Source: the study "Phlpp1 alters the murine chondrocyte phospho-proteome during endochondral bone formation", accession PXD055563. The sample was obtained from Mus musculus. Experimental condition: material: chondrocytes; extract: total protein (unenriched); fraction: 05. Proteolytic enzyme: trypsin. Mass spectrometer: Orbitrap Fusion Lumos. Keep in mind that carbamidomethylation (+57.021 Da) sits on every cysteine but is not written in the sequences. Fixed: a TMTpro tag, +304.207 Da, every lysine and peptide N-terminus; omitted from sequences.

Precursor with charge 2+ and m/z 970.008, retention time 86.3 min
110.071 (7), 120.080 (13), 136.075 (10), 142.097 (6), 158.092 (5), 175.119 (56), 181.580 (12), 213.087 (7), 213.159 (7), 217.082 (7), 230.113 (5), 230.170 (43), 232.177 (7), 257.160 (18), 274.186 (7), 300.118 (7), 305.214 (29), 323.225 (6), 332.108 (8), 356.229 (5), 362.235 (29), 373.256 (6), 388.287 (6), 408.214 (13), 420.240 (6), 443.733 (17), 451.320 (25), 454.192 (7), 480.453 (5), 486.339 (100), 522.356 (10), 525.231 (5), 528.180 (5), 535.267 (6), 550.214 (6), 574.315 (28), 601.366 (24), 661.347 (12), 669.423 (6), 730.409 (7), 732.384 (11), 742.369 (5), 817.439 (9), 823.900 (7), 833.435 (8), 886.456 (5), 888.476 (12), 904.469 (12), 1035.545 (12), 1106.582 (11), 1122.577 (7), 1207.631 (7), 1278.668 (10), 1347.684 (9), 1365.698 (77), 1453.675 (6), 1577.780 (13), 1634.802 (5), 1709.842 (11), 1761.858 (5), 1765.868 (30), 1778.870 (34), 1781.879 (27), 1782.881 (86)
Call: GPDSATAFASEDLVVR
Estimated confidence: firm
Runners-up: none
Modifications: only the fixed ones; Bond coverage: 14 of 15; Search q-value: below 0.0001; From protein: Aggrecan core protein (Acan, Q61282); Precursor neutral mass: 1938.001 Da; Order taken from the database: P2-D3
Peaks accounted for: 120.080 is Imm-F, 158.092 is y1-NH3, 175.119 is y1, 213.087 is int. PD, 213.159 is int. LV, 217.082 is int. SE, 257.160 is y2-NH3, 274.186 is y2, 300.118 is int. PDS, 305.214 is cleaved tag, 332.108 is int. SED, 356.229 is y3-NH3, 362.235 is b1, 373.256 is y3, 486.339 is y4, 574.315 is b3, 601.366 is y5, 661.347 is b4, 730.409 is y6, 732.384 is b5, 817.439 is y7, 833.435 is b6, 886.456 is b7-H2O, 888.476 is y8, 904.469 is b7, 1035.545 is y9, 1106.582 is y10, 1122.577 is b9, 1207.631 is y11, 1278.668 is y12, 1347.684 is y13-H2O, 1365.698 is y13, 1453.675 is b12, 1577.780 is y15